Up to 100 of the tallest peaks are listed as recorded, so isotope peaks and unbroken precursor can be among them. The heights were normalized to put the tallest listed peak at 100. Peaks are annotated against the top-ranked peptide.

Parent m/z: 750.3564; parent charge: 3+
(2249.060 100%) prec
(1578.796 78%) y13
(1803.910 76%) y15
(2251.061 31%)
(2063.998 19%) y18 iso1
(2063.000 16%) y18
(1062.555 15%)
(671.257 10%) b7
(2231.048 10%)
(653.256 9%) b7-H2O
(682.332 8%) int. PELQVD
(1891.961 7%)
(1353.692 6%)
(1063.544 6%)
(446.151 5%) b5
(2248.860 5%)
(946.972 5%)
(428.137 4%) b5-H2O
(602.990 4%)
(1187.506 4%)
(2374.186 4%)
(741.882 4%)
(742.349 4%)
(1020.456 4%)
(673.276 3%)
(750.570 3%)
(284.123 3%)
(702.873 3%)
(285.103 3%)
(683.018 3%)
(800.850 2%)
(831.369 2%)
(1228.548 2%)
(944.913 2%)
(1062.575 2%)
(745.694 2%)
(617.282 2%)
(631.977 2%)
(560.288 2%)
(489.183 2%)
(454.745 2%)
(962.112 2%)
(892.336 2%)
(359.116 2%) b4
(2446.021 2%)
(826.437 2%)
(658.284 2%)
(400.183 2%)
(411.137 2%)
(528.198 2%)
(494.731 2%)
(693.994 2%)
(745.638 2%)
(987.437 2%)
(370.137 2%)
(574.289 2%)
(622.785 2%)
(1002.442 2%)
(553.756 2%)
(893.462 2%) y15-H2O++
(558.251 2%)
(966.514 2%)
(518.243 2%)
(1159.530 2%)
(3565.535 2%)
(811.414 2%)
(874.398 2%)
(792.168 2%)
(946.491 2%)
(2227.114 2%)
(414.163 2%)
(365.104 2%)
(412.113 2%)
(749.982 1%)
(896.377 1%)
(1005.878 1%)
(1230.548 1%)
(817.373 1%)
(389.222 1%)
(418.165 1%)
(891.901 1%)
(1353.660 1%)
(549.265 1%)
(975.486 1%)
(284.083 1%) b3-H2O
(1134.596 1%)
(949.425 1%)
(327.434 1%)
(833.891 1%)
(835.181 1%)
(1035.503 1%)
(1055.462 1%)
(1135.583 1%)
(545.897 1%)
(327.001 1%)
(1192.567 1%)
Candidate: ADDGSQPELQVDISYNVDRK (prob. 0.40)
Measured neutral mass: 2248.047 Da

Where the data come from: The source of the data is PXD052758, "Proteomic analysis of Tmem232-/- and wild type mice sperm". organism=Mus musculus. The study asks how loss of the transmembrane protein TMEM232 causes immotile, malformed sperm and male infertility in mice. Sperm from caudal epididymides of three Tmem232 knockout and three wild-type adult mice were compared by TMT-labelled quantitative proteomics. Experimental condition: material: sperm from caudal epididymis; time: 8 weeks old; multiplexed genotypes: Tmem232 knockout and wild type. The proteins had been digested by trypsin. Instrument for these spectra: timsTOF Pro. Charge deconvolution was applied to those fragments whose charge was readable.